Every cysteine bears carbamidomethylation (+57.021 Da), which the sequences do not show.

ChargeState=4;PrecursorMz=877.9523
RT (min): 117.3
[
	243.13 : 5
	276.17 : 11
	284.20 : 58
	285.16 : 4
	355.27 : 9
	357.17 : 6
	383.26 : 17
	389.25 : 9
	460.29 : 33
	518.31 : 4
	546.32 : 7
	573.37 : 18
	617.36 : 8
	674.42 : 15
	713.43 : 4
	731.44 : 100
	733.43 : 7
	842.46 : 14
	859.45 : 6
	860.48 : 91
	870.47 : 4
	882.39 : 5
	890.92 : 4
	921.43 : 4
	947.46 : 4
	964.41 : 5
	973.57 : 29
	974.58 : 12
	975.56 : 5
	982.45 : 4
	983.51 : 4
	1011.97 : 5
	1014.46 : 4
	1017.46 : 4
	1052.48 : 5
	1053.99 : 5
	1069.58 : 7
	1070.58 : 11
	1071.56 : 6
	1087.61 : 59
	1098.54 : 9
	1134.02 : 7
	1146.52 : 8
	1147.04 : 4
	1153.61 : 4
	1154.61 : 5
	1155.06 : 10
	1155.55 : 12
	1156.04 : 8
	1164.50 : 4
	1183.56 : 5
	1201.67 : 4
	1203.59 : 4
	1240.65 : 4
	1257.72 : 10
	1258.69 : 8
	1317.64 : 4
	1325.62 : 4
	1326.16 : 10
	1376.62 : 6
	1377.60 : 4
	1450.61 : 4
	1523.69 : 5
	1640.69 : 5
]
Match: GLLVYANQGSEEDFKELETQGINLEGTIALTR (near certain, 99%)
Modified residues: none
Calculated mass: 3507.7733 Da
Precursor mass error: +1.9 ppm
Matched intensity: 76%
Bond coverage: 21 of 31
Protein: Aminopeptidase NAALADL1 (Naaladl1, Q7M758)
Measured neutral mass: 3507.780 Da
Residues the ladder does not order: G1-L3, N7-Q8, G9-D13, K15-E16, T19-Q20, T31-R32
Explained peaks: 243.13 (int EL), 276.17 (y2), 284.20 (b3), 285.16 (int GIN), 355.27 (a4), 357.17 (int NLE), 383.26 (b4), 389.25 (y3), 460.29 (y4), 546.32 (b5), 573.37 (y5), 617.36 (b6), 674.42 (y6), 713.43 (y7-H2O), 731.44 (y7), 842.46 (y8-H2O), 859.45 (b8), 860.48 (y8), 890.92 (b16^2), 947.46 (b17^2), 973.57 (y9), 1011.97 (b18^2), 1053.99 (b19-NH3^2), 1069.58 (y10-H2O), 1070.58 (y10-NH3), 1087.61 (y10), 1146.52 (b21-NH3^2), 1155.06 (b21^2), 1257.72 (y12), 1376.62 (b13), 1523.69 (b14)

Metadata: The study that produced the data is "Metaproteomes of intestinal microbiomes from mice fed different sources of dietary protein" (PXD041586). Sample details: strain: C57BL/6J; material: feces; treatment: 20% casein protein diet. The digestion used trypsin. The peptide ions were fragmented by HCD; the mass spectrometer was Q Exactive HF.